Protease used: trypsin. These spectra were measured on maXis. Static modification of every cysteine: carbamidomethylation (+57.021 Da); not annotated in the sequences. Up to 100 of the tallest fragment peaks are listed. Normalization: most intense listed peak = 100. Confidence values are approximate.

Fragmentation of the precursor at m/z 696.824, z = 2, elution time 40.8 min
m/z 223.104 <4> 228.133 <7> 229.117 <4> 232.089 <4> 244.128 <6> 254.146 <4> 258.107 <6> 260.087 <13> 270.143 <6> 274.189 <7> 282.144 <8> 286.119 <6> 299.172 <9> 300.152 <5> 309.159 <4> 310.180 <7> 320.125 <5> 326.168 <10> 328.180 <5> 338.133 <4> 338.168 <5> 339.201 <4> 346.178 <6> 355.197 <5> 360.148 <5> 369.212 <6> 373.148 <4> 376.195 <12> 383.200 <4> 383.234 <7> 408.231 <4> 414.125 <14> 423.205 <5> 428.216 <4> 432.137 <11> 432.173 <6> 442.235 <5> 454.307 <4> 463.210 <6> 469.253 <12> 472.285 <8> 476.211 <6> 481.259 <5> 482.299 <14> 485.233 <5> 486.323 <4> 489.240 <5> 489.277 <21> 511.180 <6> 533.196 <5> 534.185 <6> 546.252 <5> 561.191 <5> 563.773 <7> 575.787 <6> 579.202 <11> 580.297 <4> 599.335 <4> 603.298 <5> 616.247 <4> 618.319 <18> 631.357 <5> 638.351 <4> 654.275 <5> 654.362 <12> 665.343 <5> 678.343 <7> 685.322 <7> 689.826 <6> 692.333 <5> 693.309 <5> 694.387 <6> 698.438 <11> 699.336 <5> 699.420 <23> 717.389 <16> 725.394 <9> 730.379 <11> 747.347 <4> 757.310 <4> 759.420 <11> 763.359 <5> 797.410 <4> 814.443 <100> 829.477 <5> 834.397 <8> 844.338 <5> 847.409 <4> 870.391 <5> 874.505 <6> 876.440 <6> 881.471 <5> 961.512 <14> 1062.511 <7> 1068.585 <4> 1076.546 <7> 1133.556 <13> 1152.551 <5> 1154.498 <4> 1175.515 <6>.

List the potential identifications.
GDSGDFPVEISNR (prob. 0.99)

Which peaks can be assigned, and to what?
| m/z | ion |
|---|---|
| 232.089 | a_3 |
| 260.087 | b_3 |
| 320.125 | int GDF |
| 326.168 | int PVE |
| 376.195 | y_3 |
| 414.125 | b_5-H2O |
| 432.137 | b_5 |
| 481.259 | y_8^2 |
| 489.277 | y_4 |
| 561.191 | b_6-H2O |
| 579.202 | b_6 |
| 618.319 | y_5 |
| 717.389 | y_6 |
| 757.310 | b_8-H2O |
| 797.410 | y_7-NH3 |
| 814.443 | y_7 |
| 961.512 | y_8 |
| 1076.546 | y_9 |
| 1133.556 | y_10 |

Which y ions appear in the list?
y3, y4, y5, y6, y7, y8, y9 and y10.

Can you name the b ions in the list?
b3, b5 and b6.

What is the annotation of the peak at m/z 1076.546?
m/z 1076.546 is y_9: the last 9 residues (DFPVEISNR), charge 1+.